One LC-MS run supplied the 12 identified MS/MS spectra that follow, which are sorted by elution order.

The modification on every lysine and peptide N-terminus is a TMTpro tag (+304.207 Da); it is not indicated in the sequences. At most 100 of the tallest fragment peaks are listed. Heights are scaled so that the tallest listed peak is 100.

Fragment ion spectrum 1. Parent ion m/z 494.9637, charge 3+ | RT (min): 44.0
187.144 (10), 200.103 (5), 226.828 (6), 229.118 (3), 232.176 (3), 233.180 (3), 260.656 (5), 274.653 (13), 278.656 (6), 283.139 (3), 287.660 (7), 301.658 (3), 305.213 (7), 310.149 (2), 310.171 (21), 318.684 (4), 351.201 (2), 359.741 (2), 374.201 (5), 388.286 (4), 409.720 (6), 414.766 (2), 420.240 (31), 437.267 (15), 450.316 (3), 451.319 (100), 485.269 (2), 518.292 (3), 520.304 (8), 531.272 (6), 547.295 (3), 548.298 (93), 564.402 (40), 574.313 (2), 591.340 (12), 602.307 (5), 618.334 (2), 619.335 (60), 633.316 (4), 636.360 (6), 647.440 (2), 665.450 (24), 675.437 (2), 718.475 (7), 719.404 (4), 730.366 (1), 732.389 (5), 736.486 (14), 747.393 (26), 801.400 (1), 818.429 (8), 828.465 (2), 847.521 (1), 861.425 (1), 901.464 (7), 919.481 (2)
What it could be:
#1 DQAQATLK 0.99
Peak assignments: y1 = 451.319, b2 = 548.298, b3 = 619.335, y2 = 564.402, b1 = 420.240, b4 = 747.393, y3 = 665.450, y4 = 736.486, a3 = 591.340, b5 = 818.429, a2 = 520.304, cleaved tag = 305.213, y4-H2O = 718.475, b6-H2O = 901.464, b2-NH3 = 531.272, b3-NH3 = 602.307, int QA = 200.103, a4 = 719.404, b6 = 919.481, y3-H2O = 647.440, y4-H2O 2+ = 359.741, b5-NH3 = 801.400, b4-NH3 = 730.366, y5-NH3 = 847.521

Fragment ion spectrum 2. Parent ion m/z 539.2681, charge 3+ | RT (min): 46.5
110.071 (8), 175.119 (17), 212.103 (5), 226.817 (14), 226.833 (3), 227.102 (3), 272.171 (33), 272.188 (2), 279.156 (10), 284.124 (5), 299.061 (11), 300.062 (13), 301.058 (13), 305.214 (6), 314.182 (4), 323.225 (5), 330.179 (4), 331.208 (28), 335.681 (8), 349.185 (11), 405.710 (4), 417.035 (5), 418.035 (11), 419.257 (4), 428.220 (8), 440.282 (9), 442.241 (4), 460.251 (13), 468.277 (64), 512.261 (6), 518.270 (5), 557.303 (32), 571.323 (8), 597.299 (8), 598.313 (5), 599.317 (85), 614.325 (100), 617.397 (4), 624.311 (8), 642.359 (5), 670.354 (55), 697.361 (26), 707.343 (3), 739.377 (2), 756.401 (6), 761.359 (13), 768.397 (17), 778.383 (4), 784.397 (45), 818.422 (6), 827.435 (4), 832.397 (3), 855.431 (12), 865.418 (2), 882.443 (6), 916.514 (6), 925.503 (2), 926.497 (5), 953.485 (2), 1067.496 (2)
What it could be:
#1 YMANAM[+15.9949]GPEGVR 0.99
Peak assignments: y6 = 614.325, b2 = 599.317, b1 = 468.277, b3 = 670.354, b4 = 784.397, y5 = 557.303, y3 = 331.208, y7-CH4SO = 697.361, y1 = 175.119, y8-CH4SO = 768.397, y4 = 460.251, y7 = 761.359, b5 = 855.431, y5 2+ = 279.156, a1 = 440.282, y6-NH3 = 597.299, a2 = 571.323, cleaved tag = 305.214, a4 = 756.401, y9-CH4SO = 882.443, a3 = 642.359, int GPE = 284.124, y4-H2O = 442.241, y3-NH3 = 314.182, a5 = 827.435, y8 = 832.397, int PE = 227.102

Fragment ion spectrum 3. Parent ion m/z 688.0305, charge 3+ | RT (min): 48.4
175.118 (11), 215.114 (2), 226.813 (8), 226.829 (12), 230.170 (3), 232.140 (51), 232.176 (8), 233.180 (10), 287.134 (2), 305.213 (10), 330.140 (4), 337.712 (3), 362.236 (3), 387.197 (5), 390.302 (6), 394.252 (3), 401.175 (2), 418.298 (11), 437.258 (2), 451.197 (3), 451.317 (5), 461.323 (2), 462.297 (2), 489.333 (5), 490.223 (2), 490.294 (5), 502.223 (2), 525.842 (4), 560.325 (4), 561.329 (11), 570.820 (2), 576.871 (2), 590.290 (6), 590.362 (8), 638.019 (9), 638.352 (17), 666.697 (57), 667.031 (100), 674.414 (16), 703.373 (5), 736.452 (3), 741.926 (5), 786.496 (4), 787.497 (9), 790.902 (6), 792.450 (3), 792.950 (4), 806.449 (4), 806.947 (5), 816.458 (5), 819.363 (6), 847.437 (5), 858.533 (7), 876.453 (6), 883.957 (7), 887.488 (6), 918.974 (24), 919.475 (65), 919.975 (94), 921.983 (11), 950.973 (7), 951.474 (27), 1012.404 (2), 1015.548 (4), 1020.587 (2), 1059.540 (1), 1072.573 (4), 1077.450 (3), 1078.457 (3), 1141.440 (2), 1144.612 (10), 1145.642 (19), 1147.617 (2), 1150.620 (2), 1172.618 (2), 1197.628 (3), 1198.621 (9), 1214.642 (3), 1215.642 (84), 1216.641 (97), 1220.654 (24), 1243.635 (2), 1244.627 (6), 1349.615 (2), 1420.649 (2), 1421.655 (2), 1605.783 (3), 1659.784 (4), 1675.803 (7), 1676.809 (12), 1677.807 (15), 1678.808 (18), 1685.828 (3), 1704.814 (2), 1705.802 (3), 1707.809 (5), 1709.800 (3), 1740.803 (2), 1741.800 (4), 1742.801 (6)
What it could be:
#1 IAKEEMATEM[+15.9949]ER 0.90
Peak assignments: precursor-CH4SO 3+ isotope = 667.031, precursor-CH4SO 3+ = 666.697, b1 = 418.298, y1 = 175.118, cleaved tag = 305.213, b5 2+ = 590.362, y7-CH4SO = 819.363, a1 = 390.302, b9 2+ isotope = 806.947, y3-CH4SO = 387.197, b8 2+ = 741.926, b2 = 489.333, b9 2+ = 806.449, b4 2+ = 525.842, y9-CH4SO isotope = 1078.457, y9-CH4SO = 1077.450, y3 = 451.197, b3 2+ = 461.323, y2-NH3 = 287.134, y8 = 1012.404, y9 = 1141.440

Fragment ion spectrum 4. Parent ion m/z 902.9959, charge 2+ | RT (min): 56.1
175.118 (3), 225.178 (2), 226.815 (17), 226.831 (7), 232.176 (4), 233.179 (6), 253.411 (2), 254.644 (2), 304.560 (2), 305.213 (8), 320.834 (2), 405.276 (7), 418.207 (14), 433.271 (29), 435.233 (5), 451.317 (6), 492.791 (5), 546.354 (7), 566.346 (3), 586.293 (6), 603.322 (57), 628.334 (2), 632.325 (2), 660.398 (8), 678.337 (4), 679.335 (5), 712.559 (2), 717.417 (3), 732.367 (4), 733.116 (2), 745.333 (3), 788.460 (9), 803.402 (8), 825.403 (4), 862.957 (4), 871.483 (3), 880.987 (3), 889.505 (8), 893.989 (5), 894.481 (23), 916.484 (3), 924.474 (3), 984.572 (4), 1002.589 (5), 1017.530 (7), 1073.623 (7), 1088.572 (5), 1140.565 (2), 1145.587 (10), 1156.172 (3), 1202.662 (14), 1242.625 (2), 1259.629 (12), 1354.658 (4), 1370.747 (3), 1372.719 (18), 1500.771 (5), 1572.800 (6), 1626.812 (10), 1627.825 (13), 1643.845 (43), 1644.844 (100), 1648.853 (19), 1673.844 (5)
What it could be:
#1 QLNGATIAEPAPYR 0.99
Peak assignments: y5 = 603.322, b1 = 433.271, precursor-NH3 2+ = 894.481, y13 = 1372.719, b9 = 1202.662, y3-NH3 = 418.207, y12 = 1259.629, y11 = 1145.587, b5 = 788.460, b6 = 889.505, y7 = 803.402, cleaved tag = 305.213, b3 = 660.398, b2 = 546.354, b8 = 1073.623, a1 = 405.276, y9 = 1017.530, y5-NH3 = 586.293, precursor-H2O 2+ = 893.989, y3 = 435.233, y10 = 1088.572, b7 = 1002.589, b7-H2O = 984.572, y6 = 732.367, y8 = 916.484, b4 = 717.417, y1 = 175.118, b6-H2O = 871.483, b11 = 1370.747

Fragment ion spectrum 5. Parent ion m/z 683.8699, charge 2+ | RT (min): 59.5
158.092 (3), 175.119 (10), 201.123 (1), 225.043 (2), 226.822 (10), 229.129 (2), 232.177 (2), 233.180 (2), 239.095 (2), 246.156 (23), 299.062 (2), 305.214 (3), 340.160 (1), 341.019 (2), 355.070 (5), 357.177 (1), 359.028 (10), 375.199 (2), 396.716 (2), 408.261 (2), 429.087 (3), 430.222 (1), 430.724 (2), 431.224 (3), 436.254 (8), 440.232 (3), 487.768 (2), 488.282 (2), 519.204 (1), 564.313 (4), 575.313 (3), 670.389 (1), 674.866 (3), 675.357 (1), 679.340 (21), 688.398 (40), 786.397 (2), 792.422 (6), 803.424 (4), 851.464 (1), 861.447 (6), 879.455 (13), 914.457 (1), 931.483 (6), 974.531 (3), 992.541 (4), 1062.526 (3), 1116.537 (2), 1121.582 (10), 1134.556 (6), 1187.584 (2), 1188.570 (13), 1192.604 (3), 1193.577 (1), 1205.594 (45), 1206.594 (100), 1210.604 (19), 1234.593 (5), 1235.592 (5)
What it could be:
#1 MQDLSLEAR 0.99
Peak assignments: y6 = 688.398, y2 = 246.156, b3 = 679.340, b5 = 879.455, b7 = 1121.582, y1 = 175.119, b1 = 436.254, y8 = 931.483, b5-H2O = 861.447, b4 = 792.422, y7 = 803.424, b2 = 564.313, b6 = 992.541, y5 = 575.313, cleaved tag = 305.214, precursor-H2O 2+ = 674.866, y1-NH3 = 158.092, b6-H2O = 974.531, a1 = 408.261, y4 = 488.282, y3 = 375.199, y7-NH3 = 786.397, y2-NH3 = 229.129, y6-H2O = 670.389, int LS = 201.123, a5 = 851.464, y8-NH3 = 914.457, int QDL = 357.177, precursor-NH3 2+ = 675.357

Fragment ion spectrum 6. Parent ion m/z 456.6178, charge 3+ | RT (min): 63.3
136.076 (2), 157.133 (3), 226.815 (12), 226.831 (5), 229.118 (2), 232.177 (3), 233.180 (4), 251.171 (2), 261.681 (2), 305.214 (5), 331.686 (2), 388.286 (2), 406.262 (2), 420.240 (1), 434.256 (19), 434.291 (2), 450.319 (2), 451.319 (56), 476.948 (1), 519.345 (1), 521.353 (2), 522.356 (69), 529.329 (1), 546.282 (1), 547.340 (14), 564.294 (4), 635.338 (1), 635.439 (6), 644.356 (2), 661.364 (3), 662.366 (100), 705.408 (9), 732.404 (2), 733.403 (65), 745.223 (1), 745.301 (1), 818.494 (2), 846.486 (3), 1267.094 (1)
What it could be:
#1 ELDALAK 0.98
Peak assignments: b3 = 662.366, y2 = 522.356, b4 = 733.403, y1 = 451.319, b1 = 434.256, b2 = 547.340, a4 = 705.408, y3 = 635.439, cleaved tag = 305.214, b5 = 846.486, a1 = 406.262, b3-H2O = 644.356, y2 2+ = 261.681, int LD = 229.118, a5 = 818.494, y1-NH3 = 434.291, b2-H2O = 529.329, a2 = 519.345

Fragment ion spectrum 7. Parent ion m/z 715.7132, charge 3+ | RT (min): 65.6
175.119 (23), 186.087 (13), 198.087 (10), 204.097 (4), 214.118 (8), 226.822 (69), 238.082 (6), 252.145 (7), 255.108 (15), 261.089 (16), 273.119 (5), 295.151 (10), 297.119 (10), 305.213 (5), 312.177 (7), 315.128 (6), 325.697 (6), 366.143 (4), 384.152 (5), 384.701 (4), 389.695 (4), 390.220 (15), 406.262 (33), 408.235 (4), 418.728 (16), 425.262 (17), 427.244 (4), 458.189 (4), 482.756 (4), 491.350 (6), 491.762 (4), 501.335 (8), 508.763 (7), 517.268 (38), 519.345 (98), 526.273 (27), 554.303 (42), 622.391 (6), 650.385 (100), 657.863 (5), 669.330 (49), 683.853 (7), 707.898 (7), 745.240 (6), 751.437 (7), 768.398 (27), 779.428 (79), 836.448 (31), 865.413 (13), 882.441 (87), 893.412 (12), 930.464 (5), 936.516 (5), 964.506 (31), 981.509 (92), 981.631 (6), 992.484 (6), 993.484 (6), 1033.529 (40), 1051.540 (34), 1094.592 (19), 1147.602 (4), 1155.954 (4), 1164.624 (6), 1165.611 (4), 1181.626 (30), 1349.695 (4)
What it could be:
#1 TIMEGQSIVNVDEIHR 0.99
Peak assignments: b3 = 650.385, b2 = 519.345, y8 = 981.509, y7 = 882.441, b4 = 779.428, y5 = 669.330, y4 = 554.303, b7-H2O = 1033.529, b7 = 1051.540, b1 = 406.262, b5 = 836.448, b6 = 964.506, y10 = 1181.626, y6 = 768.398, y1 = 175.119, y9 = 1094.592, y3 = 425.262, int ME = 261.089, int GQS-H2O = 255.108, y7-NH3 = 865.413, int GQ = 186.087, int EGQ-H2O = 297.119, y2-NH3 = 295.151, int VN = 214.118, b2-H2O = 501.335, a4 = 751.437, y2 = 312.177, y12 2+ = 683.853, a2 = 491.350, b8 = 1164.624, a3 = 622.391, int EGQ = 315.128, int GQS = 273.119, a6 = 936.516, cleaved tag = 305.213, y6 2+ = 384.701, int NVDE = 458.189, b8-NH3 = 1147.602, y3-NH3 = 408.235

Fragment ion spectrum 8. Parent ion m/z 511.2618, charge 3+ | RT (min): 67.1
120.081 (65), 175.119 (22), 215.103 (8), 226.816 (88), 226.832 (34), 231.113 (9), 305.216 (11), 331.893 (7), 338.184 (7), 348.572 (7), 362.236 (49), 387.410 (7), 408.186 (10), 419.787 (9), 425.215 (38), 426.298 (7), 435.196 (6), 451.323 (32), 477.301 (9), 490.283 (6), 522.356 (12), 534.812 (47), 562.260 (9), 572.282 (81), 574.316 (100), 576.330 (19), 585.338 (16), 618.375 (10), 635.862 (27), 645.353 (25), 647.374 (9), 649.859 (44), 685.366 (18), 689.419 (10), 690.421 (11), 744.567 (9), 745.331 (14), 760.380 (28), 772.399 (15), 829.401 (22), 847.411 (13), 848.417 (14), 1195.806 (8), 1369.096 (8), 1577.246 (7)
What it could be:
#1 GPDADSLFSYR 0.99
Peak assignments: b3 = 574.316, y4 = 572.282, Imm-F = 120.081, b1 = 362.236, y3 = 425.215, b5 = 760.380, b4 = 645.353, y1 = 175.119, b6-H2O = 829.401, y5 = 685.366, y6 = 772.399, b6 isotope = 848.417, b6 = 847.411, cleaved tag = 305.216, y3-NH3 = 408.186, y2 = 338.184

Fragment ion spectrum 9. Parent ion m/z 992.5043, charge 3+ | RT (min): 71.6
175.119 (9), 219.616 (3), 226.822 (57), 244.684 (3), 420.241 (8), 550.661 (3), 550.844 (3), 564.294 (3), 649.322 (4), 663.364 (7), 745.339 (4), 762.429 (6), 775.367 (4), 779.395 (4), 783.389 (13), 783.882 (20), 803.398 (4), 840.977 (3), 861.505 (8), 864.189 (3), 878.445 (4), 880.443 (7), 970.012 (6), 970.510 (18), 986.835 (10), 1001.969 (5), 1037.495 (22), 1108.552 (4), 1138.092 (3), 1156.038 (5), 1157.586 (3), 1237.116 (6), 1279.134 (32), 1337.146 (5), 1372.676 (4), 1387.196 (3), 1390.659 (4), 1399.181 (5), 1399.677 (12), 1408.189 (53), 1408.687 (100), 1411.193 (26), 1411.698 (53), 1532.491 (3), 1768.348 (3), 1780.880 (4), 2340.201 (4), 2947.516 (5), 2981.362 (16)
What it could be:
#1 DGSVVVLGYTDRIGSDAYNQGLSER 0.90
Peak assignments: y9 = 1037.495, y14 2+ = 783.389, precursor-NH3 3+ = 986.835, y1 = 175.119, b1 = 420.241, b6 = 861.505, b4 = 663.364, b5 = 762.429, b16 2+ = 970.012, y7 = 803.398, b3 = 564.294

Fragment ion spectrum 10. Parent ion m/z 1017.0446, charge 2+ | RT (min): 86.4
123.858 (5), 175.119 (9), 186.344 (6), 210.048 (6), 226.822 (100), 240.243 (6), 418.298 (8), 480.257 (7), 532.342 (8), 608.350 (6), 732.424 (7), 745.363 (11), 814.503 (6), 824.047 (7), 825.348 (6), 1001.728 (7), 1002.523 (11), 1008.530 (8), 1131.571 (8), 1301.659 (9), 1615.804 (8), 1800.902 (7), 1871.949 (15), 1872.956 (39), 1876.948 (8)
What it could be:
#1 LNAEAVEALNELAESR 0.90
Peak assignments: y9 = 1002.523, y12 = 1301.659, y1 = 175.119, precursor-NH3 2+ = 1008.530, y15 = 1615.804, b1 = 418.298, b2 = 532.342, y10 = 1131.571, b4 = 732.424

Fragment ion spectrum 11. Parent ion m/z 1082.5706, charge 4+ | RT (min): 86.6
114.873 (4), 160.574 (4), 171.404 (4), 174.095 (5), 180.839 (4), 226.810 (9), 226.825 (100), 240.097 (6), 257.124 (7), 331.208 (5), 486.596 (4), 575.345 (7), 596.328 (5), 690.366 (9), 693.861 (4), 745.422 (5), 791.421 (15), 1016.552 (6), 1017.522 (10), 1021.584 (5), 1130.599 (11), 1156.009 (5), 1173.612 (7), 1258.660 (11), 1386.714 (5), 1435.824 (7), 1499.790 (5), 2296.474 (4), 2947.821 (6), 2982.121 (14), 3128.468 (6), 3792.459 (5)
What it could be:
#1 QAADTPEIQQLQQQVAENPEDAALATQLALQLHQVGR 0.90
Peak assignments: b5 = 791.421, b9 = 1258.660, b8 = 1130.599, b7 = 1017.522, b4 = 690.366, b3 = 575.345, b11 = 1499.790, b10 = 1386.714, y9 = 1021.584, y3 = 331.208, y5 = 596.328

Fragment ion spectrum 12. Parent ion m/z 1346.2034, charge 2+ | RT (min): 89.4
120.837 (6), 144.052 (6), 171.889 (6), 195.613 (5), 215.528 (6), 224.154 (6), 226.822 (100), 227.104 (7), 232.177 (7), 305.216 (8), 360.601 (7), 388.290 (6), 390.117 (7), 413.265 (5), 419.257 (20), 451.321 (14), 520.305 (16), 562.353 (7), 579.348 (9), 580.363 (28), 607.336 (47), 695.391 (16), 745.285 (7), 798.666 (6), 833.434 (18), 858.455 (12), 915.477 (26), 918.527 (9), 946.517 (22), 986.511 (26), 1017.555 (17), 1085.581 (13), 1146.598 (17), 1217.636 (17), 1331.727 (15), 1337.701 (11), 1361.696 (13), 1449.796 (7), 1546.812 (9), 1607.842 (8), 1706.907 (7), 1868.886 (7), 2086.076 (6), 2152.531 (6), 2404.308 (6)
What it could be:
#1 NTSPEIAEAIFEVAGYDEK 0.99
Peak assignments: b3 = 607.336, y2 = 580.363, y6 = 986.511, y5 = 915.477, b6 = 946.517, b1 = 419.257, b5 = 833.434, b8 = 1146.598, b7 = 1017.555, b9 = 1217.636, y3 = 695.391, b2 = 520.305, y1 = 451.321, y7 = 1085.581, y9 = 1361.696, y4 = 858.455, precursor-NH3 2+ = 1337.701, a6 = 918.527, a3 = 579.348, cleaved tag = 305.216, y2-H2O = 562.353, int PE = 227.104

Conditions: Proteins were subjected to digestion with trypsin. Source instrument: Orbitrap Fusion Lumos.